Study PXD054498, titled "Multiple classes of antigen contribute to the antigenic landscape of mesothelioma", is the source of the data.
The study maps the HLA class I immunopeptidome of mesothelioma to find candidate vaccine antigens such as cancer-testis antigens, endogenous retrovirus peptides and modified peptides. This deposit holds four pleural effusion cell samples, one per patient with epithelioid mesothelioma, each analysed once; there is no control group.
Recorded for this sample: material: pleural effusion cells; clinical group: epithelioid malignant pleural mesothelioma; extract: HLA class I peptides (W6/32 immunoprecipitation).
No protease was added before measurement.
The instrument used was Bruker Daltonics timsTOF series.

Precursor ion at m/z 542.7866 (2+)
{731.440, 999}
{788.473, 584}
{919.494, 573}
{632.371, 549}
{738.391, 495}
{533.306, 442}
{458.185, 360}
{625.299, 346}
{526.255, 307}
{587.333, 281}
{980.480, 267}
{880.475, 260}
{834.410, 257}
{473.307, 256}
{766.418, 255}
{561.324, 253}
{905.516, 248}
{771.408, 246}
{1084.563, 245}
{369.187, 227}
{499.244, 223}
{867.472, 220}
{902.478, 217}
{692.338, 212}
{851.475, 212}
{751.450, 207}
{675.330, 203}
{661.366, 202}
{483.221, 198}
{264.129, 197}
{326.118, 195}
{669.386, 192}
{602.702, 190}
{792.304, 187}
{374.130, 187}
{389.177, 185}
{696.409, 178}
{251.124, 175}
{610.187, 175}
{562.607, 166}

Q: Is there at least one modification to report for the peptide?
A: The answer is no.

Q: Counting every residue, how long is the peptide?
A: Peptide length = 9 residues.

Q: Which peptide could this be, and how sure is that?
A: KYLQVVGMF [fairly confident]

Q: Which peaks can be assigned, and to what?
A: b4 533.31, b5 632.37, b6 731.44, b7 788.47, b8 919.49, b8-17 902.48